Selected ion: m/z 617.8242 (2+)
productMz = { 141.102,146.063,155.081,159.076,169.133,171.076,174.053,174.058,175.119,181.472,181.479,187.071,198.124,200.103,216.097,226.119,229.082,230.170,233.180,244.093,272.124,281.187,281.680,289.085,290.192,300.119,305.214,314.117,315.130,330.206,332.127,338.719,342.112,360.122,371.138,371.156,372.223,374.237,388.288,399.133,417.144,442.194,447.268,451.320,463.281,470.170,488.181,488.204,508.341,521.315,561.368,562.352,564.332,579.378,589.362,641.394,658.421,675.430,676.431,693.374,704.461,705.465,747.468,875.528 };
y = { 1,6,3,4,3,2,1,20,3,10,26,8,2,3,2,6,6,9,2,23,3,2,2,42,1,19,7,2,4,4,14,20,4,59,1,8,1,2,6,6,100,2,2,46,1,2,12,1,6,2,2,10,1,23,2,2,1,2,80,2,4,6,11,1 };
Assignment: (+42.01)-MDAGAAPQK(+304.21)
Confidence in the match: near certain, 99%
Chemical formula: C46[13C]7H88N12[15N]2O17S
Explained intensity: 74%
Bond coverage: 8 of 8
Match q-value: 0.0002
Organism: Mus musculus
Precursor neutral mass: 1233.634 Da
Order not fixed by the main ion series: none
Peak labels:
146.063 a1
159.076 int(DA-CO)
174.058 b1
187.071 int(DA)
198.124 int(PQ-CO)
200.103 int(AGA)
226.119 int(PQ)
244.093 int(DAG)
289.085 b2
305.214 cleaved tag
315.130 int(DAGA)
332.127 a3
342.112 b3-H2O
360.122 b3
374.237 y4^2+
399.133 b4-H2O
417.144 b4
451.320 y1
470.170 b5-H2O
488.181 b5
561.368 y2-H2O
562.352 y2-NH3
579.378 y2
658.421 y3-H2O
676.431 y3
747.468 y4
875.528 y6

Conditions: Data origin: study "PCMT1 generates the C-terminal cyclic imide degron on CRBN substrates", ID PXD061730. Organisms in this study: Homo sapiens and Mus musculus. Experimental condition: run type: fraction series; material: hippocampus; tmt channels: wild type and Crbn knockout mice (4 each); fraction: 10. The peptides come from proteins digested with trypsin. The mass spectrometer used was Orbitrap Eclipse, with HCD as the fragmentation method.